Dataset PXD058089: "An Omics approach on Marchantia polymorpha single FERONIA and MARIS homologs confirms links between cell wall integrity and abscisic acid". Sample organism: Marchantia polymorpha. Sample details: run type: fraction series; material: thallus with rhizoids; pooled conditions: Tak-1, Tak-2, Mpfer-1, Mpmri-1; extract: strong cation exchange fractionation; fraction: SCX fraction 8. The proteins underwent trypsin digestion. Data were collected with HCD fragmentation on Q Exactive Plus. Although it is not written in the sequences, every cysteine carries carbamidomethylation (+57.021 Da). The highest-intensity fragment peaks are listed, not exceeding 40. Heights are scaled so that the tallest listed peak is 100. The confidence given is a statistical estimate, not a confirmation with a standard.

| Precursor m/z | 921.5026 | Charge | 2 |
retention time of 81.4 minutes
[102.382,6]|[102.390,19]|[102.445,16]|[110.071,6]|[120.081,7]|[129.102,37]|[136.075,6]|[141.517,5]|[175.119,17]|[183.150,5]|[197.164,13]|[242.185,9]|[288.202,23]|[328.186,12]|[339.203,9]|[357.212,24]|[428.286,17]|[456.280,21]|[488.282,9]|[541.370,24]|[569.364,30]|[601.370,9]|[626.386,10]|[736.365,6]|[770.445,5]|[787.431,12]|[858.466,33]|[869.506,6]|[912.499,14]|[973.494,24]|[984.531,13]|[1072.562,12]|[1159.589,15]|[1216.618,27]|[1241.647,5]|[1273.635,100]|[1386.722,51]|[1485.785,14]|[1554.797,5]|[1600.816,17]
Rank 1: KLDVLGGSVDAGEIAELR (0.99)
Mods: none
Error: +0.7 ppm
Bond coverage: 14 of 17
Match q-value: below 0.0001
Protein match: Uncharacterized protein (AXG93_1712s1150, A0A176VYW6)
Location: 317-334
Assignments: 175.119 (y_1), 242.185 (b_2), 288.202 (y_2), 328.186 (int(LDV)), 339.203 (b_3-18), 357.212 (b_3), 428.286 (a_4), 456.280 (b_4), 488.282 (y_4), 541.370 (a_5), 569.364 (b_5), 601.370 (y_5), 626.386 (b_6), 770.445 (b_8), 787.431 (y_7), 858.466 (y_8), 869.506 (b_9), 912.499 (parent-18(2+)), 973.494 (y_9), 984.531 (b_10), 1072.562 (y_10), 1159.589 (y_11), 1216.618 (y_12), 1273.635 (y_13), 1386.722 (y_14), 1485.785 (y_15), 1554.797 (b_16), 1600.816 (y_16)